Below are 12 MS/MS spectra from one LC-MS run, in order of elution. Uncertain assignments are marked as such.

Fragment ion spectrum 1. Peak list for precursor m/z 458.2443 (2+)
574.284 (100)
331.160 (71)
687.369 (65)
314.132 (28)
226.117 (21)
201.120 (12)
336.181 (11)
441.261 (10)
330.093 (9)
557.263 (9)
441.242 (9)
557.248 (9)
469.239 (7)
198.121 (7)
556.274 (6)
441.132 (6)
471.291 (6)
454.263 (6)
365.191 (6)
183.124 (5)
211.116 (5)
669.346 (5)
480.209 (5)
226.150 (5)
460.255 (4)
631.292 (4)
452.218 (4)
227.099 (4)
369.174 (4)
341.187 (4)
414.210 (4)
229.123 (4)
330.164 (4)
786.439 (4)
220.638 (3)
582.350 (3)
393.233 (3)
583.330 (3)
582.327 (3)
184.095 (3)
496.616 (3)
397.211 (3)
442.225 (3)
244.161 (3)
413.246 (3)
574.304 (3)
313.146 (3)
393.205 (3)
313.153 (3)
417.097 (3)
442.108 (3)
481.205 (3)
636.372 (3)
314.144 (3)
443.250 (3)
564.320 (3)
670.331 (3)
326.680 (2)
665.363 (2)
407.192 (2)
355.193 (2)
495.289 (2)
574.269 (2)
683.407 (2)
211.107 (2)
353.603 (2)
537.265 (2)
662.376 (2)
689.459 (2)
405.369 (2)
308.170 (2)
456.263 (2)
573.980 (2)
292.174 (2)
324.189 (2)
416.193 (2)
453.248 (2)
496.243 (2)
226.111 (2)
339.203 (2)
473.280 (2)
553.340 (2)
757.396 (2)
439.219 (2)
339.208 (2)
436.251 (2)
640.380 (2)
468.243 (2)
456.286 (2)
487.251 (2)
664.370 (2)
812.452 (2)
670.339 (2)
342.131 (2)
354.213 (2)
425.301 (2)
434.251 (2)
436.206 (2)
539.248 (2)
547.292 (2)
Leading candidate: EVIDKPQS
ID confidence: 90%
Mods: none
Chemical formula: C39H66N10O15
Matched intensity: 59%
Ion assignments: a2 (201.12), b2-H2O (211.11), int PQ (226.12), b2 (229.12), y3-H2O (313.15), y3-NH3 (314.13), b3-H2O (324.19), y3 (331.16), int KPQ (354.21), b7-NH3++ (397.21), b4-H2O (439.22), y4-H2O (441.24), y4-NH3 (442.23), int IDKP (454.26), int VIDK (456.29), int DKPQ (469.24), y5-H2O (556.27), y5-NH3 (557.26), y5 (574.28), b6-H2O (664.37), y6-NH3 (670.34), y6 (687.37), y7 (786.44)

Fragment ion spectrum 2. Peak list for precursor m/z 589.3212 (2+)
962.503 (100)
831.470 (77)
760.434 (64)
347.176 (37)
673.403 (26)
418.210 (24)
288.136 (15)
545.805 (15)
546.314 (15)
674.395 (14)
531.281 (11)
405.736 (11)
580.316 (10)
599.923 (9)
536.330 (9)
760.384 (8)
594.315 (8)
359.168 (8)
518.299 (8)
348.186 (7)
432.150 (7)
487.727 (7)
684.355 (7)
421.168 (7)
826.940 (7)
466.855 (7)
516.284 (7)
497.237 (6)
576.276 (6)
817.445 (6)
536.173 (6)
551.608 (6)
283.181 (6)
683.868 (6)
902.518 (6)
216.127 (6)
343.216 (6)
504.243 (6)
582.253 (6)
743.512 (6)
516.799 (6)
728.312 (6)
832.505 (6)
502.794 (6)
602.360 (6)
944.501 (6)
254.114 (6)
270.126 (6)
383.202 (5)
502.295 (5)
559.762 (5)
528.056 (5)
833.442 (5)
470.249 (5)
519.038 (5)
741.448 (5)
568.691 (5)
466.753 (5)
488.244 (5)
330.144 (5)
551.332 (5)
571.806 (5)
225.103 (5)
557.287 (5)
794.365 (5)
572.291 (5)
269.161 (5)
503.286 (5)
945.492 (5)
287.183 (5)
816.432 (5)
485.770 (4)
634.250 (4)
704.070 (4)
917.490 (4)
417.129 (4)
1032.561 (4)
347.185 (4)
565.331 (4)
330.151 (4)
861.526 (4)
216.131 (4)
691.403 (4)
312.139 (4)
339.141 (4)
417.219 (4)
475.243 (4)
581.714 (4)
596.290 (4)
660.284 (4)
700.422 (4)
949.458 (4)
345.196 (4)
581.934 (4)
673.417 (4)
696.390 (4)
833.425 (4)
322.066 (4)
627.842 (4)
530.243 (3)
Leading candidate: SKMASATRVVQ
ID confidence: 99%
Mods: none
Chemical formula: C48H88N16O16S
Matched intensity: 46%
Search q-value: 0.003
Ion assignments: b2 (216.13), b3-NH3 (330.15), b3 (347.18), b8++ (417.22), b4 (418.21), b9++ (466.75), b10++ (516.28), y10++ (545.81), b6 (576.28), parent-H2O++ (580.32), y5 (602.36), y6 (673.40), y7 (760.43), y8 (831.47), b8 (833.43), y9-H2O (944.50), y9-NH3 (945.49), y9 (962.50)

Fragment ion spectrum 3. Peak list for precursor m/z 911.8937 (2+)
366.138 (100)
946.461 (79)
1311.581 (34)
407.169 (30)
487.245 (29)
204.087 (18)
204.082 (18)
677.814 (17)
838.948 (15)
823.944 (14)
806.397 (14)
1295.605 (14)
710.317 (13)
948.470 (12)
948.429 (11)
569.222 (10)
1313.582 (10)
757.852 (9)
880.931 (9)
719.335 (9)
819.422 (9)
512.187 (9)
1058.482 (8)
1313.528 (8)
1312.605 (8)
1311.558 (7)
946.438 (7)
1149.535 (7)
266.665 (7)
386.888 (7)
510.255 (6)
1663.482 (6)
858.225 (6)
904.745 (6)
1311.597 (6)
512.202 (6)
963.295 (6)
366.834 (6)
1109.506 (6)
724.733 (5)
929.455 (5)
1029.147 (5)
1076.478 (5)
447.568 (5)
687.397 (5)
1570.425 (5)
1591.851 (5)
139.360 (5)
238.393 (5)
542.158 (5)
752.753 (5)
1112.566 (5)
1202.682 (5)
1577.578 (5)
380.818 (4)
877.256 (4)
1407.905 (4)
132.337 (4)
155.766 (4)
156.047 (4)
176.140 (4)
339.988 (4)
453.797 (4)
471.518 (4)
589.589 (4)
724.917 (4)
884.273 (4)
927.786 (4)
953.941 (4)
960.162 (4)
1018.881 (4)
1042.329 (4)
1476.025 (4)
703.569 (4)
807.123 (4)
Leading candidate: no reliable match

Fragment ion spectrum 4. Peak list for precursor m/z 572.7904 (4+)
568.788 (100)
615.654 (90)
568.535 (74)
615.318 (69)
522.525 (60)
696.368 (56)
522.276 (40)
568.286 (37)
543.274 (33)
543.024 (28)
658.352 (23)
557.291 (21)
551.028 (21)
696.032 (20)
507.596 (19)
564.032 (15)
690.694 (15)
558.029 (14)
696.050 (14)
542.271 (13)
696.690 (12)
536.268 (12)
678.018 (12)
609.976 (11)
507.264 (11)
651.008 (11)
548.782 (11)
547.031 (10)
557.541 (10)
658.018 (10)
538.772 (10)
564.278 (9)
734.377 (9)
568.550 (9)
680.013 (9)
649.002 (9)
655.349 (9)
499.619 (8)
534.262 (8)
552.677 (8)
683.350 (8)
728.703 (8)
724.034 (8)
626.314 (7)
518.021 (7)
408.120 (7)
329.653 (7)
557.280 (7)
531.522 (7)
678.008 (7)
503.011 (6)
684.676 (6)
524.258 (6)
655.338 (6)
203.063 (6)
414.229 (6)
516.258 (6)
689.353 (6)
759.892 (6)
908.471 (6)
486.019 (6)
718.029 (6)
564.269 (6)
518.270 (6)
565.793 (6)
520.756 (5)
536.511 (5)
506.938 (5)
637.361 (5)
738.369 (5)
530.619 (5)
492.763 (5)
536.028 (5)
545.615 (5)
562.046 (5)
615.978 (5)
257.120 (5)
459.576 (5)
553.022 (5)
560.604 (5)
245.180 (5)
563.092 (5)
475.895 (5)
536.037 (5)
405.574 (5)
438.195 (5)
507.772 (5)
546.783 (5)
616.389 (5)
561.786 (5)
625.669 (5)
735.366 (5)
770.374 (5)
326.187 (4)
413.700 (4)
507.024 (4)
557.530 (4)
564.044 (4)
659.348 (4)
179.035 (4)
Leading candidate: SDNKPLDRERSSTFLERHT
ID confidence: 85%
Mods: none
Chemical formula: C95H154N32O34
Matched intensity: 49%
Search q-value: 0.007
Taxon: Mus musculus
Ion assignments: b2 (203.06), y2 (257.12), y12+++ (506.94), y17++++ (522.28), y17++++ iso1 (522.53), y4-H2O (524.26), y4 (542.27), y18++++ (551.03), int DRER (557.28), parent-H2O++++ (568.29), parent-NH3++++ (568.54), parent-NH3++++ iso1 (568.79), y15+++ (615.32), y15+++ iso1 (615.65), b6 (655.34), y5 (655.35), y16+++ (658.02), y16+++ iso1 (658.35), b17+++ (678.01), y17+++ (696.03), y18+++ (734.38), b13-NH3++ (735.37), y12++ (759.89), b7 (770.37), b8-H2O (908.47)

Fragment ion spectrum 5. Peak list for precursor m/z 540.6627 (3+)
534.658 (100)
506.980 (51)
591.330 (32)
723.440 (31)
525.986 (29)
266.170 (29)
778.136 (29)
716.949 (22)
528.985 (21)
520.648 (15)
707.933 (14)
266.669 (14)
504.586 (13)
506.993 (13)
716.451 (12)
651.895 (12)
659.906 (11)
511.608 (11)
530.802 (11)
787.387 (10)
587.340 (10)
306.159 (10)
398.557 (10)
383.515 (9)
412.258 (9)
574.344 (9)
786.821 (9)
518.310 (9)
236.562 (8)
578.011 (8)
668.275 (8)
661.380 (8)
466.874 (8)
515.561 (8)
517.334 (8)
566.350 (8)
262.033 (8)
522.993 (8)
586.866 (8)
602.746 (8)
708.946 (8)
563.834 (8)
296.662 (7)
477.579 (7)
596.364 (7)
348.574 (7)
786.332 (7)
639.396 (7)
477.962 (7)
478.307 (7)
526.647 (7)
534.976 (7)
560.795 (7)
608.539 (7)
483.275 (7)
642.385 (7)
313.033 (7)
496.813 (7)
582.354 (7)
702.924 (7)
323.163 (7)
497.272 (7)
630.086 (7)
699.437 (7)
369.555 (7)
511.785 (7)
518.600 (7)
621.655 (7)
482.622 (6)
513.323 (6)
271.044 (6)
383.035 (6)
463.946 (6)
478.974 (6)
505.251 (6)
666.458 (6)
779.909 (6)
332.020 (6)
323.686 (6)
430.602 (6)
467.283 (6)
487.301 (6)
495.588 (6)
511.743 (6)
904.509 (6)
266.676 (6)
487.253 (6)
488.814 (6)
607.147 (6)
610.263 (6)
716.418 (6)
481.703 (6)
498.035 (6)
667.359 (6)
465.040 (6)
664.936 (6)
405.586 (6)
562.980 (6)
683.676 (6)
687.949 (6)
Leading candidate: TSLKLRKFDSLRR
ID confidence: 75%
Ion assignments: y4++ (266.17), y5++ (323.69), b4-H2O (412.26), y12+++ (506.98), y4-H2O (513.32), y8-NH3++ (530.80), parent-H2O+++ (534.66), parent-NH3+++ (534.98), y9-H2O++ (586.87), y9-NH3++ (587.34), y10++ (659.91), y11-NH3++ (707.93), y11++ (716.45), b12++ (723.44), y7-NH3 (904.51)

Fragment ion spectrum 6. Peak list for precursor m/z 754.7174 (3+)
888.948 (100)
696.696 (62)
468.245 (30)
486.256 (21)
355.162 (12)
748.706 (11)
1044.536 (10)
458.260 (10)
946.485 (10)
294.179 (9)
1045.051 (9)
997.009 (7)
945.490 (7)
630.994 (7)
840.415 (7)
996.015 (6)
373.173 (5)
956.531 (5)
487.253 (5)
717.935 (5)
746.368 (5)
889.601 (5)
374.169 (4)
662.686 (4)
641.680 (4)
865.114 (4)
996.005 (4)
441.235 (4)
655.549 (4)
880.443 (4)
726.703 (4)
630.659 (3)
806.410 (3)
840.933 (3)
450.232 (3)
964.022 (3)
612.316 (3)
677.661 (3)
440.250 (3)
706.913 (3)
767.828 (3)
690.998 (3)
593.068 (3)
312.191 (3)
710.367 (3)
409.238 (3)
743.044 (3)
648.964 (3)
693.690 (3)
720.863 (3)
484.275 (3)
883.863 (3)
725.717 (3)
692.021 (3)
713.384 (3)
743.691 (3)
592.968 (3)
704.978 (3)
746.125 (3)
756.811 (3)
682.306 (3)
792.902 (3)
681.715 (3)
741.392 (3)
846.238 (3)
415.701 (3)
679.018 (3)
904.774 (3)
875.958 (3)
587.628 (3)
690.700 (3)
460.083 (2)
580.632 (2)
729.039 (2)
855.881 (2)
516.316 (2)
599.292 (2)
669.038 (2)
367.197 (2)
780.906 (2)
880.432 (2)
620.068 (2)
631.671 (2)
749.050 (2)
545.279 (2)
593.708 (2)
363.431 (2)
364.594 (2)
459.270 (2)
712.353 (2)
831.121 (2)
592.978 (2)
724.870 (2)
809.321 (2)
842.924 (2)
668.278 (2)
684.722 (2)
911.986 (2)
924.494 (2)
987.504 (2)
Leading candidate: SSPTLPSSSLSHDRAVSSKATF
ID confidence: 60%
Ion assignments: int PTL-H2O (294.18), int PTL (312.19), b4-H2O (355.16), b4 (373.17), a5 (458.26), b5-H2O (468.25), b5 (486.26), y20+++ (696.70), parent-H2O+++ (748.71), y16++ (840.42), y17-NH3++ (880.43), y17++ (888.95), y18++ (945.49), y19-NH3++ (987.50), y19++ (996.02)

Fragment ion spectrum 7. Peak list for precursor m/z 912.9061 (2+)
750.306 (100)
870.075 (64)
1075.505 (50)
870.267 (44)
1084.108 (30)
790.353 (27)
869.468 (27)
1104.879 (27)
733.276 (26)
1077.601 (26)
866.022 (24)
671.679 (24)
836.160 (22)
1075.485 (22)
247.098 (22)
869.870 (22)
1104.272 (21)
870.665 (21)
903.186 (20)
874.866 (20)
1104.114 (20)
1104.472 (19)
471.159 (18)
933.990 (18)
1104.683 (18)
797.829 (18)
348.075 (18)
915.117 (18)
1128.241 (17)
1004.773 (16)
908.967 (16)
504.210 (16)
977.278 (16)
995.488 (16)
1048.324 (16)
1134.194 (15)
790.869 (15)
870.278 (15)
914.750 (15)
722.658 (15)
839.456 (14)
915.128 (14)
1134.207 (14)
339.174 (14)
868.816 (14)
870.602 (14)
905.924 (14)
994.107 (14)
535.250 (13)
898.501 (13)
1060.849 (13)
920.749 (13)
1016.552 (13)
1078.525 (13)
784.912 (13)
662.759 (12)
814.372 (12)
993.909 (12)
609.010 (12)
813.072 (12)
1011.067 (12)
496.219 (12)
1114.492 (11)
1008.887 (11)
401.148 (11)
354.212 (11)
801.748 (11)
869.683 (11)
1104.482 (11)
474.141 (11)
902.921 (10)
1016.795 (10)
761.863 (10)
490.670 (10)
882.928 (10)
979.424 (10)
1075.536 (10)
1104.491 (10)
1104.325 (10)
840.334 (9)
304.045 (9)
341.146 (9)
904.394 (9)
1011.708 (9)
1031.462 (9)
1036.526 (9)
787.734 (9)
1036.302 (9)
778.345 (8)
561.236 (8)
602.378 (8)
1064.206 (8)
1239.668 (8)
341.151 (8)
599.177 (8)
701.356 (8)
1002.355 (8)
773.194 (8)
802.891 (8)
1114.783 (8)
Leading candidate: (pyro)-QPAESLHTEVPENYGGN
ID confidence: 50%
Ion assignments: y7-NH3 (733.28), y7 (750.31), parent-NH3++ (904.39), b10 (1075.51)

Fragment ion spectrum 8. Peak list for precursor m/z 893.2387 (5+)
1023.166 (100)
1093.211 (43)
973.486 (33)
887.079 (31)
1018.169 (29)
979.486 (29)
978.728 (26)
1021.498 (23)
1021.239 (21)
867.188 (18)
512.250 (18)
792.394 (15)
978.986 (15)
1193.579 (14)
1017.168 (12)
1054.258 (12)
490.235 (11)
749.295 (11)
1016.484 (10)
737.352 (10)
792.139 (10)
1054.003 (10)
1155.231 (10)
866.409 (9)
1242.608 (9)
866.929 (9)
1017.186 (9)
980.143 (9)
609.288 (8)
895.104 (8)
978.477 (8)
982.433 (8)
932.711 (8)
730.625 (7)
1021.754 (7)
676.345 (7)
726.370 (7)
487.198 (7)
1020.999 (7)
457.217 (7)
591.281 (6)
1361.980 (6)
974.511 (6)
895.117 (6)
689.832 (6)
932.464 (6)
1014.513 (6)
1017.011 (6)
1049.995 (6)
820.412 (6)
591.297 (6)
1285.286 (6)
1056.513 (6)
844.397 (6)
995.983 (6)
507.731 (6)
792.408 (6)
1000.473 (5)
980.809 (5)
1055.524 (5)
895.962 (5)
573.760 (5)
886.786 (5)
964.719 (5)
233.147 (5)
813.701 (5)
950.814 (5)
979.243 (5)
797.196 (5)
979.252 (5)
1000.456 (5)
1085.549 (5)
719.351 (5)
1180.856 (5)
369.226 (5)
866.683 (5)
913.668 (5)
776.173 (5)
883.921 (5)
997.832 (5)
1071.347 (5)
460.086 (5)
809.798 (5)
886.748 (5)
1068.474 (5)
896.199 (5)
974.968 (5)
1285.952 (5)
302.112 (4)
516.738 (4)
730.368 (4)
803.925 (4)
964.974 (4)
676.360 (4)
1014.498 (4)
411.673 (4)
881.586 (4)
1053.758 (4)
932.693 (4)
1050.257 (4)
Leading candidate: unknown

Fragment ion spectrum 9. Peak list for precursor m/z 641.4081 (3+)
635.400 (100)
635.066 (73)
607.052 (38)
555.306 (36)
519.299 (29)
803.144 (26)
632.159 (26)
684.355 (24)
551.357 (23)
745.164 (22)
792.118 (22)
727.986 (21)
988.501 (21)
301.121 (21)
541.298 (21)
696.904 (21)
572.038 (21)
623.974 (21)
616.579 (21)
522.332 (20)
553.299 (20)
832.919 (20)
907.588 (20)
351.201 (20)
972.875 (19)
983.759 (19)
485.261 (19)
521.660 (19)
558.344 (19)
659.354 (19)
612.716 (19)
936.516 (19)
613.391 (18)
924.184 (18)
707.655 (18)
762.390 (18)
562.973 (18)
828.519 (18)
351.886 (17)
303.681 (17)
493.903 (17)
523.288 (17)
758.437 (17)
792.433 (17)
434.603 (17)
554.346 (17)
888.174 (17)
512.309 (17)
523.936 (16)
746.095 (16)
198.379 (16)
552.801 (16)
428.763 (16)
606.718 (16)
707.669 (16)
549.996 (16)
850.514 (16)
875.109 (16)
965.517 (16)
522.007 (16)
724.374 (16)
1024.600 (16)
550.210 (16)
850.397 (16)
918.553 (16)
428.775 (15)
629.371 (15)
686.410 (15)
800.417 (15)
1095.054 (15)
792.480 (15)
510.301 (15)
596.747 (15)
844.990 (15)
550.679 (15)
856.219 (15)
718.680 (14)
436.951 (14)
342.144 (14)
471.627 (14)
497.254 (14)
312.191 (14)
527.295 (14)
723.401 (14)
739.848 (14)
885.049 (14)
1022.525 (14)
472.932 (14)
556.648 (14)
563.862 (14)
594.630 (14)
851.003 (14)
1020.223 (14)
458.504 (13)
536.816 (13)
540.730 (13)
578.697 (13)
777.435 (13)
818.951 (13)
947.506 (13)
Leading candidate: unassigned

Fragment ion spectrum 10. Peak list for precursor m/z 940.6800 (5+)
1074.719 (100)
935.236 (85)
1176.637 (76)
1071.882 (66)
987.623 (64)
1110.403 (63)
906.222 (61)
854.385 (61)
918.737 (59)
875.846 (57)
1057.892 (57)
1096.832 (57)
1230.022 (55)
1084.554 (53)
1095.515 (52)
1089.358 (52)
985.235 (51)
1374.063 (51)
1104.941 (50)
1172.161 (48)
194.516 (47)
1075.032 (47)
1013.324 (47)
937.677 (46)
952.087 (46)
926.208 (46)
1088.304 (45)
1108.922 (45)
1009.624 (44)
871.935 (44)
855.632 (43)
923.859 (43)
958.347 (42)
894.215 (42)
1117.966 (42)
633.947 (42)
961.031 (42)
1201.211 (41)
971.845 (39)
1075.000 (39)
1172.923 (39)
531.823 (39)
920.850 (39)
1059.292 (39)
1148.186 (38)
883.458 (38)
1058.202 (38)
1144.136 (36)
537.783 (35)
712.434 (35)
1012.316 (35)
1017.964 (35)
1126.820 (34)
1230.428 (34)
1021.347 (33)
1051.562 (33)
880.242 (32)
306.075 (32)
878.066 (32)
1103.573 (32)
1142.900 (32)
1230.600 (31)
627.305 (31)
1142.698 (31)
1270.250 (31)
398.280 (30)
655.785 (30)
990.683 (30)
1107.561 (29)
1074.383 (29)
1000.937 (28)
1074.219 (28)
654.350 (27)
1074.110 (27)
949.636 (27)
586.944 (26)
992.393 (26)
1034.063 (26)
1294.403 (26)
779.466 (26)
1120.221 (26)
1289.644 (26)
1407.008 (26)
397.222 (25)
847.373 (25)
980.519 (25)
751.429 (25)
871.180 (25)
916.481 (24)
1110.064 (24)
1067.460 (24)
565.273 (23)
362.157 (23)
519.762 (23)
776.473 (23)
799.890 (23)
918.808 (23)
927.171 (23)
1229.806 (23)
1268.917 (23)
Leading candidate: unassigned

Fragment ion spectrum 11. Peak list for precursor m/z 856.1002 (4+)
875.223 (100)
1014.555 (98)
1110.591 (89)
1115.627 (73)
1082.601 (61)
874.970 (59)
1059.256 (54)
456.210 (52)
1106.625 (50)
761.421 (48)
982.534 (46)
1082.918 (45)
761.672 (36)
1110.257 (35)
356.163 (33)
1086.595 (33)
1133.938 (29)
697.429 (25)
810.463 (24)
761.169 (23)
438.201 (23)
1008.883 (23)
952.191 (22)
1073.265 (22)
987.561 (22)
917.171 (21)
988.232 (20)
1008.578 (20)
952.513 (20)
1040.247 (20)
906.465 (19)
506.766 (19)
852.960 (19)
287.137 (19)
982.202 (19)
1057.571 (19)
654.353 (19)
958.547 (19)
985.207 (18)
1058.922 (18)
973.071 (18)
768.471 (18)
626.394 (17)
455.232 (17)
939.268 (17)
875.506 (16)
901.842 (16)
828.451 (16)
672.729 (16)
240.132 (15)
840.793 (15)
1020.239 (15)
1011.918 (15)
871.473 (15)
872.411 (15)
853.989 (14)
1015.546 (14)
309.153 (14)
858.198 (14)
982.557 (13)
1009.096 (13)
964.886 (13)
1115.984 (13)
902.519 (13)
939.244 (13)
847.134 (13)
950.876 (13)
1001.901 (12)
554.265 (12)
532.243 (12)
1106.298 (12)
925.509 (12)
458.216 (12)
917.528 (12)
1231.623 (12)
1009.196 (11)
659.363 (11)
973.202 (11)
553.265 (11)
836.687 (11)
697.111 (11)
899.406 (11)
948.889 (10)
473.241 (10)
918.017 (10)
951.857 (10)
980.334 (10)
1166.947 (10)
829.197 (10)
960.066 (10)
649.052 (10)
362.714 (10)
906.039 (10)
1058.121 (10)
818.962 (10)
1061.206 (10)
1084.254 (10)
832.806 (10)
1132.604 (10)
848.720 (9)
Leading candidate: none found

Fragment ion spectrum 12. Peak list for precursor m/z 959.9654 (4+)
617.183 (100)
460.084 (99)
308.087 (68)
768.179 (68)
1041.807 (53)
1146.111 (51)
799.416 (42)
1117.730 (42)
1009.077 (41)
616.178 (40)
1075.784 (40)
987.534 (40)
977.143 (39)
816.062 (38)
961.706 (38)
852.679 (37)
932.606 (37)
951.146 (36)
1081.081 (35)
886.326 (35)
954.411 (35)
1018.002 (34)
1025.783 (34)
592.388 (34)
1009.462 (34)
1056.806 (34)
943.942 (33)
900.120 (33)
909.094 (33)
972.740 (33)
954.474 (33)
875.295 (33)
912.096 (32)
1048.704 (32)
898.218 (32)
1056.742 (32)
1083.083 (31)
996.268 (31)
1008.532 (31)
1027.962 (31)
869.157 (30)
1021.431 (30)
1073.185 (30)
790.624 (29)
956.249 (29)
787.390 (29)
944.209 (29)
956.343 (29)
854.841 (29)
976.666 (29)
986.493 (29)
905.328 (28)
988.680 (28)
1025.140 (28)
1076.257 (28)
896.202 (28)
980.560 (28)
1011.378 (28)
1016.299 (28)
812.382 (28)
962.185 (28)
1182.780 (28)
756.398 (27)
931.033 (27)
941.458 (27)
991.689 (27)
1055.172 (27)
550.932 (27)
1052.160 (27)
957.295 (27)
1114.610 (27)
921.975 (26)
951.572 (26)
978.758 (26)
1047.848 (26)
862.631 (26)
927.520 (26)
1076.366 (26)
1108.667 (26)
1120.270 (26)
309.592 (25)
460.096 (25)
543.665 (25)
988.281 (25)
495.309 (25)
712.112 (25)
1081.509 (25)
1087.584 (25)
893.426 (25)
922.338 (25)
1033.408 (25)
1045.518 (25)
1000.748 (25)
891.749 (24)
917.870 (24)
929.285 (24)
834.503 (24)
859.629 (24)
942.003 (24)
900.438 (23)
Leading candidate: unassigned

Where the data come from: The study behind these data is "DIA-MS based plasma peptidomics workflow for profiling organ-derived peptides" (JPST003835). Source organism: Mus musculus. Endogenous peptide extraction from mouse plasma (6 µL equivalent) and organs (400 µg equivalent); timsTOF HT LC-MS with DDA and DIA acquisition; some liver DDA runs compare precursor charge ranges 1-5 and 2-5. Recorded for this sample: material: kidney; extract: endogenous peptide extract. No enzymatic digestion preceded the measurement of these peptides. Analysis was carried out on timsTOF HT.